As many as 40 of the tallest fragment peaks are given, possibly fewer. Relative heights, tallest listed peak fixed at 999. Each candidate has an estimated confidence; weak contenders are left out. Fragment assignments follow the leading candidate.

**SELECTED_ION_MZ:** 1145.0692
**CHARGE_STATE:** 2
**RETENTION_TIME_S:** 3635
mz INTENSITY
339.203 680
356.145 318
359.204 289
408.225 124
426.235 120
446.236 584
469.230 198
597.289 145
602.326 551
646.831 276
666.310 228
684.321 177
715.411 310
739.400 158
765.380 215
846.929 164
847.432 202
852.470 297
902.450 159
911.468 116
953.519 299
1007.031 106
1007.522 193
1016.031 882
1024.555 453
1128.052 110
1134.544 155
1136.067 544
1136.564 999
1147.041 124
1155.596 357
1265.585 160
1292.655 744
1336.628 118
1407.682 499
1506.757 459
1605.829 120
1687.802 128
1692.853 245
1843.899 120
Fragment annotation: [(359.204, "y3"), (446.236, "y4"), (602.326, "y6"), (715.411, "y7"), (852.470, "y8"), (953.519, "y9"), (1024.555, "y10"), (1155.596, "y11"), (1292.655, "y12"), (646.831, "y12 2+"), (1407.682, "y13"), (1506.757, "y14"), (1605.829, "y15"), (1692.853, "y16"), (846.929, "y16 2+"), (1016.031, "y19 2+"), (356.145, "b3"), (469.230, "b4"), (597.289, "b5"), (684.321, "b6"), (1134.544, "b10"), (1265.585, "b11"), (1336.628, "b12"), (1687.802, "b15"), (1843.899, "b17"), (1007.522, "y10-NH3"), (902.450, "y17-NH3 2+"), (1007.031, "y19-H2O 2+"), (666.310, "b6-H2O"), (765.380, "b7-H2O"), (1136.067, "prec-H2O 2+"), (1136.564, "prec-NH3 2+"), (339.203, "int PLQ"), (426.235, "int PLQS"), (847.432, "y16 2+ isotope")]
Best match: [Acetyl]-SEPLQSVVDHMATHLGVSPSR [0.99]
Bond coverage: 16 of 20
Source protein: NFATC2-interacting protein (NFATC2IP, Q8NCF5)
Protein positions: 283-303
Protein's organism: Homo sapiens
Precursor neutral mass: 2288.124 Da
Residues the ladder does not order: S1-E2, G16-V17, P19-R21

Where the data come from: The origin of the sample is Homo sapiens. Fragmented using HCD.